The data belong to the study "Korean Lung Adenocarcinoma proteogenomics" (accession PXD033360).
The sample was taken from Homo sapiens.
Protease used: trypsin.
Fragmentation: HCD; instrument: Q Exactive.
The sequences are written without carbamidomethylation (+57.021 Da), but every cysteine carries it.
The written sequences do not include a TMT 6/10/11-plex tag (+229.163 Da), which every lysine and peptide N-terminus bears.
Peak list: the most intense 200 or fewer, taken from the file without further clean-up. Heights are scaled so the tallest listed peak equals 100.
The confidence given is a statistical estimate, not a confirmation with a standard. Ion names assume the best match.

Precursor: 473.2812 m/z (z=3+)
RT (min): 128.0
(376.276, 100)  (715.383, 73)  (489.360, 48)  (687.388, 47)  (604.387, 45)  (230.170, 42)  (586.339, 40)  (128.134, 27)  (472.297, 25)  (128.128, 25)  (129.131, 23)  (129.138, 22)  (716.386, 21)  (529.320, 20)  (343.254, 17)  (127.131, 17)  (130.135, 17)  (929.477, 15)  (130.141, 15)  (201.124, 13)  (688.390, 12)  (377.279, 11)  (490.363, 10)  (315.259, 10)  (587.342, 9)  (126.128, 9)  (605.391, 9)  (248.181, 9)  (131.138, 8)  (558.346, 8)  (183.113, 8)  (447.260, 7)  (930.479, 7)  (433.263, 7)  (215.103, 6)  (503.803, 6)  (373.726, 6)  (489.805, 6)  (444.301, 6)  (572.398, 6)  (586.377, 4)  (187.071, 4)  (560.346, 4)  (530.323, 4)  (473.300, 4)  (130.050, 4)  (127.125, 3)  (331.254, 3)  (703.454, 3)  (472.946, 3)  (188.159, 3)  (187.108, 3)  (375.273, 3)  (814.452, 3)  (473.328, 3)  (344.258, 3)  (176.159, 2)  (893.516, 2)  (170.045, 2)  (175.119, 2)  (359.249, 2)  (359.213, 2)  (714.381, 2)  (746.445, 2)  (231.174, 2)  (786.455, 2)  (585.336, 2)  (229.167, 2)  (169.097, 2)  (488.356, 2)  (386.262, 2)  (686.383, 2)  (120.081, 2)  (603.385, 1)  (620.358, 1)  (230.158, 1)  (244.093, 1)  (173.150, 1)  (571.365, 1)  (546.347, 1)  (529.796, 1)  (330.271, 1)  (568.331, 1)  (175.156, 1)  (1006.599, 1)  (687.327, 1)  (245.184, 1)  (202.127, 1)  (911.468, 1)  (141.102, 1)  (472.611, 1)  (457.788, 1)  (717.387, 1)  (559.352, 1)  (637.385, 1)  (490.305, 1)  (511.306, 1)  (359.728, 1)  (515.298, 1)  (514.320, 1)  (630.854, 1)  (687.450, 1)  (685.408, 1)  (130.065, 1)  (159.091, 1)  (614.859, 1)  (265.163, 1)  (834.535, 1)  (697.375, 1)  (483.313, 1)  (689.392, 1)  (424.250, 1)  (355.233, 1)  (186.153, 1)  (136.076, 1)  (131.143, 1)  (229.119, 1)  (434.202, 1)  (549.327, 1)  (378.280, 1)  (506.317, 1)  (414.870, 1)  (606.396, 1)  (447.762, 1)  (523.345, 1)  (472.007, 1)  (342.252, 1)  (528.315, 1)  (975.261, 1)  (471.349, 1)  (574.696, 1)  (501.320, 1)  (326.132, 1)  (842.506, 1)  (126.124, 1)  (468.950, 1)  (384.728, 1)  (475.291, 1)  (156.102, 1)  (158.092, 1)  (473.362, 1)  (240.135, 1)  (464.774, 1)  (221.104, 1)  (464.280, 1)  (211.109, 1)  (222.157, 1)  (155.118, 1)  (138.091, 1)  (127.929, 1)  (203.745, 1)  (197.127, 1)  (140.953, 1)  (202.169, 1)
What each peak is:
ion	m/z
y1	376.276
y2	489.360
y2++	245.184
y3	604.387
y4	703.454
b1	343.254
b3	529.320
b4	586.339
b5	715.383
b6	814.452
b7	929.477
y1-NH3	359.249
y2-H2O	471.349
y3-H2O	586.377
b3-H2O	511.306
b4-H2O	568.331
b5-H2O	697.375
b7-H2O	911.468
a1	315.259
a2	444.301
a3	501.320
a4	558.346
a5	687.388
a6	786.455
int EG	187.071
int VD-CO	187.108
int EV-CO	201.124
int EV-H2O	211.109
int VD	215.103
int EV	229.119
int EGG	244.093
whole tag	230.170
tag reporter	126.124
tag reporter	126.128
tag reporter	127.125
tag reporter	127.131
tag reporter	128.128
tag reporter	128.134
tag reporter	129.131
tag reporter	129.138
tag reporter	130.135
tag reporter	130.141
tag reporter	131.138
tag reporter	131.143
int EV-CO isotope	202.127
whole tag isotope	231.174
b1 isotope	344.258
y1 isotope	377.279
y1 2nd isotope	378.280
y2 isotope	490.363
b3 isotope	530.323
a4 isotope	559.352
b4 isotope	587.342
y3 isotope	605.391
y3 2nd isotope	606.396
a5 isotope	688.390
a5 2nd isotope	689.392
b5 isotope	716.386
b5 2nd isotope	717.387
b7 isotope	930.479
Assignment: LEGGEVDLK (0.99)
Theoretical neutral mass: 1416.8230 Da
Precursor error: -0.9 ppm
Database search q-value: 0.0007
Organism: Homo sapiens